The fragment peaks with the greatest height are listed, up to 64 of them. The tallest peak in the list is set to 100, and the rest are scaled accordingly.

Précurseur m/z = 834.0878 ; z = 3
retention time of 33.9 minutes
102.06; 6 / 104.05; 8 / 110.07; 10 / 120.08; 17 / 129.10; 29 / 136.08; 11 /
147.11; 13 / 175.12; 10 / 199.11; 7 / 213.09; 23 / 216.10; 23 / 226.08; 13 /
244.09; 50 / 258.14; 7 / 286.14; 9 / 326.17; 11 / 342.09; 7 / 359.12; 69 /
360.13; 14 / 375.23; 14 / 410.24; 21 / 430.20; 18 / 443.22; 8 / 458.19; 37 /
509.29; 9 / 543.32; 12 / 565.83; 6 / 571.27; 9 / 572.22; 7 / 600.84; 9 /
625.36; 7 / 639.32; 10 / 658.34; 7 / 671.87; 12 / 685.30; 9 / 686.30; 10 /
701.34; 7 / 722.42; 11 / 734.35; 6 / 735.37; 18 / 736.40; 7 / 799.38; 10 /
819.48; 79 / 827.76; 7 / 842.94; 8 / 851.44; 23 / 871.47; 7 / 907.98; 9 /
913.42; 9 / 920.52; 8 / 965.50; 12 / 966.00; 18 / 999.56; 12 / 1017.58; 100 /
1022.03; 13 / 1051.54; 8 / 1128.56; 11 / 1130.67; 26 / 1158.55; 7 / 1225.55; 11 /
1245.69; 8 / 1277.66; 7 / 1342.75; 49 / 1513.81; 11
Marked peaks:
mz,ion
147.11,y1 +K
375.23,y3 +VE
625.36,y5 +HI
722.42,y6 +P
819.48,y7 +P
410.24,y7^2+
920.52,y8 +T
1017.58,y9 +P
509.29,y9^2+
1130.67,y10 +L
565.83,y10^2+
1245.69,y11 +D
1342.75,y12 +P
671.87,y12^2+
1513.81,y14 +GN
851.44,y16^2+ +GM
907.98,y17^2+ +L
965.50,y18^2+ +D
1022.03,y19^2+ +I
244.09,b2 +NE
359.12,b3 +D
458.19,b4 +V
571.27,b5 +I
686.30,b6 +D
799.38,b7 +L
129.10,y1-18
258.14,y2-18
999.56,y9-18
226.08,b2-18
342.09,b3-17
216.10,a2
430.20,a4
199.11,internal PT
213.09,internal PD
286.14,internal DLG
326.17,internal PDL
443.22,internal DVID
102.06,imm. E
104.05,imm. M
110.07,imm. H
966.00,y18^2+ 13C
First choice: NEDVIDLGMGNPDLPTPPHIVEK (0.99)
Modifications: none | Calculated mass: 2499.2315 Da | Precursor mass error: +4.0 ppm | Explained intensity: 79% | Protein: Aminotransferase (C3Y92_13280, A0A4P6HN30) | Location: 29-51 | Residues the ladder does not order: N1-E2, G8-M9, G10-N11, H19-I20, V21-E22

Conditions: Cleaved with trypsin. Tandem mass spectra were obtained on Orbitrap Exploris 480 by means of HCD fragmentation.